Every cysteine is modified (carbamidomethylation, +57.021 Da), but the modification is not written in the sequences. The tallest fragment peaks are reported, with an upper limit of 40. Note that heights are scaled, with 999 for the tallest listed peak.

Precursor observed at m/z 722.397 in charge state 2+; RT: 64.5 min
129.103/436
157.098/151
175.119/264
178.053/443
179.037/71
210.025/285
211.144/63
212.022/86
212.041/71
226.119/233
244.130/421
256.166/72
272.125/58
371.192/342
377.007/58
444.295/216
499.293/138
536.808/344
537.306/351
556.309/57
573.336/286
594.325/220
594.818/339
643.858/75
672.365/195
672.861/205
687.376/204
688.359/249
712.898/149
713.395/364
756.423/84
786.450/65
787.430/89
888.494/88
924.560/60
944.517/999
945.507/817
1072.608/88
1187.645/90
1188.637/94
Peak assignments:
* 175.119 = y1 +R
* 444.295 = y4 +GVL
* 573.336 = y5 +E
* 687.376 = y6 +N
* 786.450 = y7 +V
* 944.517 = y9 +GT
* 1072.608 = y10 +K
* 536.808 = y10²⁺
* 1187.645 = y11 +D
* 594.325 = y11²⁺
* 643.858 = y12²⁺ +V
* 672.365 = y13²⁺ +G
* 157.098 = b2 +VG
* 256.166 = b3 +V
* 371.192 = b4 +D
* 499.293 = b5 +K
* 556.309 = b6 +G
* 756.423 = b8 +TV
* 129.103 = a2
* 712.898 = precursor-H2O²⁺
* 713.395 = precursor-NH3²⁺
* 244.130 = internal DK
* 272.125 = internal GVD
* 537.306 = y10²⁺ M+1
* 672.861 = y13²⁺ M+1
Likeliest peptide: VGVDKGTVNEGVLR at M+1 (confidence 85%); else other (confidence 15%)
Mods: none | Matched intensity: 66% | Cleavages seen: 11 of 13 | From protein: Probable binding protein component of ABC transporter (PA2204, Q9I1R3) | Position in protein: 140-153 | Species: Pseudomonas aeruginosa | Precursor neutral mass: 1442.779 Da (M+1 peak) | Order taken from the database: G11-L13

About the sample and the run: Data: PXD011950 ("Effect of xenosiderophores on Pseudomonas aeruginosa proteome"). The analysed material came from Pseudomonas aeruginosa PAO1. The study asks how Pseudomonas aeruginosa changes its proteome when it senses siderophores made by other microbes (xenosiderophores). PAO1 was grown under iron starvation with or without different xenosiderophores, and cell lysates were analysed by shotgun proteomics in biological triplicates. enzyme=trypsin. Note that the instrument was Q Exactive.